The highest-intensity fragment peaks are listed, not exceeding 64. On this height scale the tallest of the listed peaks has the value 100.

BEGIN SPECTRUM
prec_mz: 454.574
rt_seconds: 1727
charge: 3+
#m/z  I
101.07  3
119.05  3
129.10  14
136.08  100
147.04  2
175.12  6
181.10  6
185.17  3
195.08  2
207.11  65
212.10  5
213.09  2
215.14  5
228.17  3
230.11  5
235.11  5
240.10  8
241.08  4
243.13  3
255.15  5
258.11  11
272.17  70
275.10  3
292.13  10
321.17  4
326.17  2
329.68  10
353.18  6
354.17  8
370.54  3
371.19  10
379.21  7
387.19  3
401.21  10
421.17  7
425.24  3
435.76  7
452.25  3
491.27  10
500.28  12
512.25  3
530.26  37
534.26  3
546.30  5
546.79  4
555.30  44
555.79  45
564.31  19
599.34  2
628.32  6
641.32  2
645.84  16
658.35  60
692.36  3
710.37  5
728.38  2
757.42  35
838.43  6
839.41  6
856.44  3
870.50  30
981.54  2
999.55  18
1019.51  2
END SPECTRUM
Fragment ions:
- y1, 175.12
- y2, 272.17
- y3, 401.21
- y4, 530.26
- y5, 658.35
- y5^2+, 329.68
- y6, 757.42
- y6^2+, 379.21
- y7, 870.50
- y7^2+, 435.76
- y8, 999.55
- y8^2+, 500.28
- y9^2+, 564.31
- y10^2+, 645.84
- b2, 235.11
- y2-17, 255.15
- y4-18, 512.25
- y5-17, 641.32
- y5-17^2+, 321.17
- y8-18, 981.54
- y8-18^2+, 491.27
- y9-18^2+, 555.30
- y9-17^2+, 555.79
- a2, 207.11
- EL-28 internal, 215.14
- VK internal, 228.17
- QE-28 internal, 230.11
- QE-18 internal, 240.10
- EL internal, 243.13
- QE internal, 258.11
- YQ internal, 292.13
- QEL-18 internal, 353.18
- QEL internal, 371.19
- KEE internal, 387.19
- YQE internal, 421.17
- YQEL internal, 534.26
- immonium Q, 101.07
- immonium Y, 136.08
Potential peptides:
1) AYQELVKEEPR [firm]
Formula: C60H96N16O20
Calculated mass: 1360.6987 Da
Bond coverage: 10 of 10
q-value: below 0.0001
Species: Pisum sativum
Order not fixed by the main ion series: none

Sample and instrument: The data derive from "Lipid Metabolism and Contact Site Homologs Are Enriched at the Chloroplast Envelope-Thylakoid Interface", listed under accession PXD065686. Organism of origin: Lathyrus oleraceus. Experimental condition: material: chloroplast membrane fraction; extract: sucrose gradient membrane fraction, in-gel tryptic digest. Enzyme: trypsin. Measurements were performed with Orbitrap Eclipse as the instrument.